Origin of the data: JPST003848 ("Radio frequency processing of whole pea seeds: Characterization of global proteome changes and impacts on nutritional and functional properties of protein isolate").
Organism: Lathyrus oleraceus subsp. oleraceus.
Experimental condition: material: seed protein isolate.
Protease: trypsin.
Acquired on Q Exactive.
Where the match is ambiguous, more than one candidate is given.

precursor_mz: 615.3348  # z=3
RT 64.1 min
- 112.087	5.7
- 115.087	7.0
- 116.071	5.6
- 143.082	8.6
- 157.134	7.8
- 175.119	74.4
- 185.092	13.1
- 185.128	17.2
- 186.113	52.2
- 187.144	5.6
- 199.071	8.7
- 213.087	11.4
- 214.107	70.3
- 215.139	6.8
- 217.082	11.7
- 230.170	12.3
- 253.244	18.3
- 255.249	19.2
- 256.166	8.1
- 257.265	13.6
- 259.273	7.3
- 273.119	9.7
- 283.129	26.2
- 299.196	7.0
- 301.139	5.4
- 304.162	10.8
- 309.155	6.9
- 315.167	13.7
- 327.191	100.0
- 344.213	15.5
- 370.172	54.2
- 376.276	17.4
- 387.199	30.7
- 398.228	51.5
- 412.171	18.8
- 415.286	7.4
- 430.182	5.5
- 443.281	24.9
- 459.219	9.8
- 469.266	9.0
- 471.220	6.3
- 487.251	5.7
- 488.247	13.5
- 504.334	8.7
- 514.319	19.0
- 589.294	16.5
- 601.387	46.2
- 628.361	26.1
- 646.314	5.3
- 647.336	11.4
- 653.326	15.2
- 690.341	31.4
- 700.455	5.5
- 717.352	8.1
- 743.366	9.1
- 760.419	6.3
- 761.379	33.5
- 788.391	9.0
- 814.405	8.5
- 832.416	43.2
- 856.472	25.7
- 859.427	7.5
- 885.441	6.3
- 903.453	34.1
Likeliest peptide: [TMT6plex]-NVANLDVELTIEER
Confidence in the match: firm
Modified residues: a TMT 6/10/11-plex tag on the N-terminus | Molecular formula: C76[13C]4H135N20[15N]O28 | Theoretical neutral mass: 1842.9890 Da | Matched intensity: 21% | Bond coverage: 9 of 13 | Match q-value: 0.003 | Protein: 14-3-3 domain-containing protein (KIW84_057614, A0A9D4X6D3) | Position in protein: 32-45 | Precursor neutral mass: 1842.983 Da | Order taken from the database: L5-D6, V7-E8, T10-E12
Fragment annotation:
112.087 imm R-NH3
175.119 y1
230.170 whole tag
304.162 y2
315.167 y5-H2O^2+
344.213 b1
415.286 a2
443.281 b2
514.319 b3
628.361 b4
647.336 y5
760.419 y6
856.472 b6